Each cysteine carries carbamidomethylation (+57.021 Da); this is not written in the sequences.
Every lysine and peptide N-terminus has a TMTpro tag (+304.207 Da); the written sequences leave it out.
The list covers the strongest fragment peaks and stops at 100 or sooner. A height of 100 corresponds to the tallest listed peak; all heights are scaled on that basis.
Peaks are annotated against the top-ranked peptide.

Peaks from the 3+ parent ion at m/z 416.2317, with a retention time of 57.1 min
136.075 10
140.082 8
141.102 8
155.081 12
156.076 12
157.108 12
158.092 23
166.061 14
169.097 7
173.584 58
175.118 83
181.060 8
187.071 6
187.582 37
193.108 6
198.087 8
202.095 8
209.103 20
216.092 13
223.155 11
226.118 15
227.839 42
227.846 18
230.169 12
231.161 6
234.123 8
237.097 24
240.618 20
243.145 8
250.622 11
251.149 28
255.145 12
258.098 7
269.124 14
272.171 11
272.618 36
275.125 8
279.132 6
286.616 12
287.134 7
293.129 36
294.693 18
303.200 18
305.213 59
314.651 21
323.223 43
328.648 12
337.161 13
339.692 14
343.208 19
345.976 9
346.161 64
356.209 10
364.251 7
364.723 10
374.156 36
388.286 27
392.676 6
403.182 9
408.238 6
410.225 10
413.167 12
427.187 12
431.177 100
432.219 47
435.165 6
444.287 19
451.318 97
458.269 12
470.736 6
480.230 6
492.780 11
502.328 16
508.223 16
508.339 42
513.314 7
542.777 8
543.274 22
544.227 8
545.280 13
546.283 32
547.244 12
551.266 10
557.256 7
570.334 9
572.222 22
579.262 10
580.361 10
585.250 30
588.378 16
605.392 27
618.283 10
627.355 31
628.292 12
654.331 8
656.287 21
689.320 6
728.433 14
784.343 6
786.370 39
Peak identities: 157.108 (y(1)-18), 158.092 (y(1)-17), 175.118 (y(1)), 231.161 (b(1)^2+), 287.134 (y(2)-17), 305.213 (tag ion), 408.238 (b(5)^2+), 410.225 (precursor-18^3+), 432.219 (y(4)), 547.244 (y(5)), 618.283 (y(6)), 689.320 (y(7)), 786.370 (y(8))
Candidate peptides:
1. RPAADGAER | highly likely, 90%
Mods: only the fixed ones
Molecular formula: C45[13C]7H88N16[15N]2O17
Bond coverage: 6 of 8
Protein: DNA polymerase alpha subunit B (POLA2, Q14181)
Residues: 578-586
Residues whose order the peaks leave open: G6-E8

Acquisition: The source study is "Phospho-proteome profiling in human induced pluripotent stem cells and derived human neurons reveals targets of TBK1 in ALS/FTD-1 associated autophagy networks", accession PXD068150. In terms of species, the sample is from Homo sapiens. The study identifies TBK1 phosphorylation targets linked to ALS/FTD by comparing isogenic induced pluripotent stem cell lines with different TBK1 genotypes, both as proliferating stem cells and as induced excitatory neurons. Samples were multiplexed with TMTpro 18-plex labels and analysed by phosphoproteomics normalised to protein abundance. Recorded for this sample: method: TMTpro 18-plex, Orbitrap HCD MS2. Proteins were cut into peptides with trypsin. Fragmentation mode: HCD.